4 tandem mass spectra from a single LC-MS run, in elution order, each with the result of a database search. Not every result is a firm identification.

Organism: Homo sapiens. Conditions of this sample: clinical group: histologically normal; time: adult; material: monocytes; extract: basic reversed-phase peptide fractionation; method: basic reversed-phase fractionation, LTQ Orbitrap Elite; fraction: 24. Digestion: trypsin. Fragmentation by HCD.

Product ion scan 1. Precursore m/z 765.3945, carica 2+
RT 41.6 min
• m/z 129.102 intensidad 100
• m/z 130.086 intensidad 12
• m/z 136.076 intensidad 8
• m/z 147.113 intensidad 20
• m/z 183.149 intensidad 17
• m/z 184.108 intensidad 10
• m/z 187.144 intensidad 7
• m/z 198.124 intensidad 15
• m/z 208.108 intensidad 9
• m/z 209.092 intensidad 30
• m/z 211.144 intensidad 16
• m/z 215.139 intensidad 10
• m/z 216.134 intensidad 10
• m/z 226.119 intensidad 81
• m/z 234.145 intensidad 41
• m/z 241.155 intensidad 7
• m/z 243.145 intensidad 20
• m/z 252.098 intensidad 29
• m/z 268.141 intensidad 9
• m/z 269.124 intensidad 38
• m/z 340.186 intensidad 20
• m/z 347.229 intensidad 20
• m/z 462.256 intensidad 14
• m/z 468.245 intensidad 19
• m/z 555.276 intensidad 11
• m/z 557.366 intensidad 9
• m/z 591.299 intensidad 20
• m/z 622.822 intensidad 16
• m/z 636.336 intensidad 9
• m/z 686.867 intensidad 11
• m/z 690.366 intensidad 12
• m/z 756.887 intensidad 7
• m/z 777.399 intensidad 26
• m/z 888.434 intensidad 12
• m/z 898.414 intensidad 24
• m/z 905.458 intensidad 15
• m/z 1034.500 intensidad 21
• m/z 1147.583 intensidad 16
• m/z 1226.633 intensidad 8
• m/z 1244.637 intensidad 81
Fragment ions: y1-H2O at 129.102; y1-NH3 at 130.086; y1 at 147.113; int. PL-CO at 183.149; int. PL at 211.144; y2-H2O at 216.134; y2 at 234.145; b2-H2O at 268.141; b2-NH3 at 269.124; int. PLE at 340.186; y3 at 347.229; y4 at 462.256; int. PLEQ at 468.245; int. PLEQS at 555.276; y5 at 591.299; y11^2+ at 622.822; y12^2+ at 686.867; y6 at 690.366; p-NH3^2+ at 756.887; y7 at 777.399; y8-NH3 at 888.434; y8 at 905.458; y9 at 1034.500; y10 at 1147.583; y11-H2O at 1226.633; y11 at 1244.637
Candidates, best first:
#1 (+43.01)-NKPLEQSVEDLSK: very high
PTMs: carbamylation on the N-terminus
Formula: C64H108N18O25
Protein: Formin-like protein 1 (FMNL1, O95466)
Species: Homo sapiens

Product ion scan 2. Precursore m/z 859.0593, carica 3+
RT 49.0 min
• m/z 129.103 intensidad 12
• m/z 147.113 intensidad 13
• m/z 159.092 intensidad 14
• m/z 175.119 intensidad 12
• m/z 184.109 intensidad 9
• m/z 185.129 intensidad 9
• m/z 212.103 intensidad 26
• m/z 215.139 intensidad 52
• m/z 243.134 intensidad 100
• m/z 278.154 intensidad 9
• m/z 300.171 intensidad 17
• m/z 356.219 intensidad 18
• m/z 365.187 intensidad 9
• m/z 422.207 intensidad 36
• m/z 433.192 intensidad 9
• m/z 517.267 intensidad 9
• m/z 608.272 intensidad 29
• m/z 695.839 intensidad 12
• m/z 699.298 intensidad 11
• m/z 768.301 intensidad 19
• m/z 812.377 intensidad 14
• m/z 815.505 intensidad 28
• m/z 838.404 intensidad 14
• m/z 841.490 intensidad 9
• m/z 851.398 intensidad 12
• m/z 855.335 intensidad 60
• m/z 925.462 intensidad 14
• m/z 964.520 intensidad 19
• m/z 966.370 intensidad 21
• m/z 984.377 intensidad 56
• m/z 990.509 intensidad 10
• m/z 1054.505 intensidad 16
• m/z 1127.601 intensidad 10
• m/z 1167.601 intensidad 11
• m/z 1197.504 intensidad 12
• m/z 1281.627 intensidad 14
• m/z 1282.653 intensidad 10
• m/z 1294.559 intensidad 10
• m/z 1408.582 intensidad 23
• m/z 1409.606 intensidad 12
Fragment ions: y1-H2O at 129.103; y1 at 147.113; W immonium at 159.092; int. PN-CO at 184.109; int. PN at 212.103; a2 at 215.139; b2 at 243.134; y2 at 278.154; int. IW at 300.171; b3 at 356.219; y3 at 365.187; y4 at 422.207; int. WVM(+15.99) at 433.192; y6 at 608.272; y7 at 768.301; y8 at 855.335; b7 at 925.462; y9-H2O at 966.370; y9 at 984.377; b8-CH4SO at 990.509; b8 at 1054.505; b9 at 1167.601; b11 at 1281.627; y14 at 1408.582
Candidates, best first:
#1 IEIWVM(+15.99)HEIGGPNVESC(+57.02)GEGSMK: very high
PTMs: oxidation on M6 and carbamidomethylation on C17
Formula: C109H171N29O37S3
Protein: ADP-ribosyl cyclase/cyclic ADP-ribose hydrolase 2 (BST1, Q10588)
Species: Homo sapiens

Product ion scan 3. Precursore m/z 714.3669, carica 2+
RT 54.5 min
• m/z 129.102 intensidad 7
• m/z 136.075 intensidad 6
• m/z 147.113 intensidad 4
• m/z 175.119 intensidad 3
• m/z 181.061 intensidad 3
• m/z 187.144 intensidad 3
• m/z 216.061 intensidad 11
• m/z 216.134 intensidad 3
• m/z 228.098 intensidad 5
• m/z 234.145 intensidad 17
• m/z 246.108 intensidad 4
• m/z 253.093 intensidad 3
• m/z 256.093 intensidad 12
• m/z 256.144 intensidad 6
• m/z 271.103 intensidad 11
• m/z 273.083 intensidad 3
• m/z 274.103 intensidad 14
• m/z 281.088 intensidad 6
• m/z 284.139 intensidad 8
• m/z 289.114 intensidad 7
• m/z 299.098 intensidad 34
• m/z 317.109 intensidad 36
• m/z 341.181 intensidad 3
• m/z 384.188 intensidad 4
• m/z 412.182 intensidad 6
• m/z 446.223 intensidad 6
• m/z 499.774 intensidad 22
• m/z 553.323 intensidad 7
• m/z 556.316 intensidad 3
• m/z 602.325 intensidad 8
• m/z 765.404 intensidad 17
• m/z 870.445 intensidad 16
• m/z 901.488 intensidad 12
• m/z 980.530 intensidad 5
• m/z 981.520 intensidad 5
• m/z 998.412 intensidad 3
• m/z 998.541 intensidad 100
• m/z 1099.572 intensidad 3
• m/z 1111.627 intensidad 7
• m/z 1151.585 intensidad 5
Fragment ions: y1-H2O at 129.102; y1 at 147.113; b2 at 216.061; y2-H2O at 216.134; y2 at 234.145; int. PW-CO at 256.144; int. PW at 284.139; a3 at 289.114; b3-H2O at 299.098; b3 at 317.109; b4-H2O at 412.182; y4 at 446.223; y8^2+ at 499.774; int. PWLR at 553.323; y9^2+ at 556.316; y5 at 602.325; int. PWLRPD at 765.404; y7 at 901.488; y8-H2O at 980.530; y8-NH3 at 981.520; y8 at 998.541; y9 at 1111.627
Candidates, best first:
#1 (+43.01)-N(+0.98)GTLPWLRPDSK: very high
PTMs: carbamylation on the N-terminus and deamidation on N1
Formula: C63H98N18O20
Protein: S-adenosylmethionine synthase isoform type-2 (MAT2A, P31153)
Species: Homo sapiens

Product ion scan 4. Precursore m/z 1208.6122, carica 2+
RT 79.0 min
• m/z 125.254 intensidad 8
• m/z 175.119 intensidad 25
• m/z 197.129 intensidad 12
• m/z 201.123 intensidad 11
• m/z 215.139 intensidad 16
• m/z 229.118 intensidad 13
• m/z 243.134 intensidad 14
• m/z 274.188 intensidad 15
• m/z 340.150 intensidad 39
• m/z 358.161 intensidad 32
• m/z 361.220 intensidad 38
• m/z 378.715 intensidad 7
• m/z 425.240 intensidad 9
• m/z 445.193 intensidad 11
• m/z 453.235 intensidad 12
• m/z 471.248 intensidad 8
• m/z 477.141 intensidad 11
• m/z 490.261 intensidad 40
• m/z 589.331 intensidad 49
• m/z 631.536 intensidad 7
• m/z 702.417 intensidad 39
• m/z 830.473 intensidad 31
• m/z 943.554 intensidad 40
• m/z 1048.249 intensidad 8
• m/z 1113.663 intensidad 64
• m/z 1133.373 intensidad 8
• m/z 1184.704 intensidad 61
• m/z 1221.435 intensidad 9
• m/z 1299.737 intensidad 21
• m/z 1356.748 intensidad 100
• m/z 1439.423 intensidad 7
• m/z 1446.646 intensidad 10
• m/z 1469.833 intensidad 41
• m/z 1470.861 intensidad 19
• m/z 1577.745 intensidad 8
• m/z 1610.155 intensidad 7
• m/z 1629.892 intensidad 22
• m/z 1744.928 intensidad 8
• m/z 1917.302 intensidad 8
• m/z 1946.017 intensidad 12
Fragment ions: y1 at 175.119; int. LS at 201.123; a2 at 215.139; int. LD at 229.118; b2 at 243.134; y2 at 274.188; b3-H2O at 340.150; b3 at 358.161; y3 at 361.220; b4-H2O at 453.235; b4 at 471.248; y4 at 490.261; y5 at 589.331; y6 at 702.417; y7 at 830.473; y8 at 943.554; y10 at 1113.663; y11 at 1184.704; y12 at 1299.737; y13 at 1356.748; y14 at 1469.833
Candidates, best first:
#1 ELDLSNNC(+57.02)LGDAGILQLVESVR as its M+1 isotope: moderate
#2 ELDLSN(+0.98)NC(+57.02)LGDAGILQLVESVR: very low
Protein: Ribonuclease inhibitor (RNH1, P13489)
Species: Homo sapiens